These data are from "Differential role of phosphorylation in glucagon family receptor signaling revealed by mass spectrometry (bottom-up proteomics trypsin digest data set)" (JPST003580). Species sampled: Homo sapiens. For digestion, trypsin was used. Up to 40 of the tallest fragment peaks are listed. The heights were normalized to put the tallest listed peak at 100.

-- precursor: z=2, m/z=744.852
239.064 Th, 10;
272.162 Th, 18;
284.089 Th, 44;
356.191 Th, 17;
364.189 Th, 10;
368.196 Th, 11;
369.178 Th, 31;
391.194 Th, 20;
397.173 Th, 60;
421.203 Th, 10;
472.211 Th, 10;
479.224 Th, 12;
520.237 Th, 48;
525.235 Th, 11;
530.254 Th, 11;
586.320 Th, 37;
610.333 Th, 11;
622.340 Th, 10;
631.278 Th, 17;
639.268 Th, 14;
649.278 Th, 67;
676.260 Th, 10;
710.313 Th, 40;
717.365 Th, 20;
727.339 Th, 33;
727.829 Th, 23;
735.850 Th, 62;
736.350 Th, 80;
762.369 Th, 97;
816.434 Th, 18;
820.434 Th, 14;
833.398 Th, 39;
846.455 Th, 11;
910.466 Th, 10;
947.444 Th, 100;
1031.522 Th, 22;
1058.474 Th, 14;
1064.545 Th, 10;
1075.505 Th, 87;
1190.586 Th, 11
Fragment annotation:
284.089  b2-NH3
356.191  internal LQN
391.194  y3
397.173  b3-NH3
520.237  y4
525.235  b4-NH3
639.268  b5-NH3
649.278  y5
710.313  b6-NH3
727.339  b6
735.850  precursor-H2O^2+
736.350  precursor-H2O^2+ iso1
762.369  y6
833.398  y7
947.444  y8
1058.474  y9-NH3
1075.505  y9
Likeliest peptide: QD[+57.0215]LQNALEESER
Reliability: 0.45
Competing matches: [+57.0215]-QDLQNALEESER [0.05]; none of these [0.50]